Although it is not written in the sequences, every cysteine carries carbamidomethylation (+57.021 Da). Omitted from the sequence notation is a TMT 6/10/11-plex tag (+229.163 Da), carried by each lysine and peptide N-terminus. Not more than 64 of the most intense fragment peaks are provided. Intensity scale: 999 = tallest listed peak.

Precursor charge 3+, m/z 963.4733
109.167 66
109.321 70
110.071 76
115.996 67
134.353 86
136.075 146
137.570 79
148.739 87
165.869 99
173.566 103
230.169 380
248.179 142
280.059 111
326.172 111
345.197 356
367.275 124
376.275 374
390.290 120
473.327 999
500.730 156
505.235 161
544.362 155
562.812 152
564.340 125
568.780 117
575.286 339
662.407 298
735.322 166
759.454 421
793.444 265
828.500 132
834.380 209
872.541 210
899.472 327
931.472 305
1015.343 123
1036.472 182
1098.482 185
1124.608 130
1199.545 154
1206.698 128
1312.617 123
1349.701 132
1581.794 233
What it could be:
#1 ETN(deam)CVTTYLADCETQLSQAPK (confidence 95%)
Mods: deamidation on N3 | Formula: C116[13C]8H200N28[15N]2O44S2 | Theoretical neutral mass: 2887.3985 Da | Source protein: fatty acid amide hydrolase (FAAH, A0ABI8A8D0) | Residues: 195-215 | Protein's organism: Felis catus | Order not fixed by the main ion series: E1-N3, A10-Q15, S17-Q18
Interpreted peaks: 136.075: immonium Y, 230.169: tag ion, 376.275: y1, 473.327: y2, 544.362: y3, 575.286: b3, 735.322: b4, 759.454: y5, 834.380: b5, 872.541: y6, 1036.472: b7, 1199.545: b8, 1312.617: b9

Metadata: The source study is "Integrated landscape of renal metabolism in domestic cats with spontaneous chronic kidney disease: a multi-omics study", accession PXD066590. Organism(s): Felis catus. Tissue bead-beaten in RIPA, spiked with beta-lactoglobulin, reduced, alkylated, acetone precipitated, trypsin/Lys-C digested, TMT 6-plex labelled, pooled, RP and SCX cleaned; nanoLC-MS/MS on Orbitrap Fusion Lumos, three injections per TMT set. Recorded for this sample: material: kidney cortex. Digestion protease: trypsin. Spectra were acquired on Orbitrap Fusion Lumos.